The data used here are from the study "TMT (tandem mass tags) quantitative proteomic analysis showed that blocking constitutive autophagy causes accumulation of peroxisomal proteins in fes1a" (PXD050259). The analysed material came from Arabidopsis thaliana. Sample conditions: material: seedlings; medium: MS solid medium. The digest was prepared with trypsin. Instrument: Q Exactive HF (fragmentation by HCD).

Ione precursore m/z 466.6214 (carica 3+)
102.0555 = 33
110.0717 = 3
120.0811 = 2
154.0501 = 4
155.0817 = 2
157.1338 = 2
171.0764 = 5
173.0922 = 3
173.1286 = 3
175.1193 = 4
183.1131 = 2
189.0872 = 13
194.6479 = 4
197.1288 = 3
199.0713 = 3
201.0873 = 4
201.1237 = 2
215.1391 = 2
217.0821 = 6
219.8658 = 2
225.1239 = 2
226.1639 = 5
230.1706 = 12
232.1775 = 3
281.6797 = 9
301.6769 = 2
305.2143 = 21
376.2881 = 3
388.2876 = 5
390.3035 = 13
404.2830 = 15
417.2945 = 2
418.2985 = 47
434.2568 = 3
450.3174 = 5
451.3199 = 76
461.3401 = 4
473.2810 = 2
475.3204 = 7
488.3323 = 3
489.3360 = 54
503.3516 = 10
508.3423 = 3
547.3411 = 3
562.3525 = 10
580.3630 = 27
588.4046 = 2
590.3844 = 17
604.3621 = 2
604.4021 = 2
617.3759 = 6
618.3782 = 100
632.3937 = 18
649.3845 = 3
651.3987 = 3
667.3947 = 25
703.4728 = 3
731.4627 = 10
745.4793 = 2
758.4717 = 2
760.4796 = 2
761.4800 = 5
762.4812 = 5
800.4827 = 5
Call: [+304.2071]-LAELSEK[+304.2071]
Confidence: probable
Mods: a TMTpro tag on the N-terminus and a TMTpro tag on K7
Monoisotopic mass: 1396.8423 Da
Error: +0.1 ppm
Bonds covered: 6 of 6
Organism: Arabidopsis thaliana
Observed mass: 1396.842 Da
Identified fragments: imm E 102.0555, internal-AE-28 173.0922, internal-LS-28 173.1286, internal-LS-18 183.1131, internal-SE-28 189.0872, internal-SE-18 199.0713, internal-AE 201.0873, internal-LS 201.1237, internal-SE 217.0821, y1^2 226.1639, y2-18^2 281.6797, cleaved tag 305.2143, a1 390.3035, b1 418.2985, y1 451.3199, a2 461.3401, b2 489.3360, y2-18 562.3525, y2 580.3630, a3 590.3844, b3 618.3782, y3-18 649.3845, y3 667.3947, a4 703.4728, b4 731.4627, b5-18 800.4827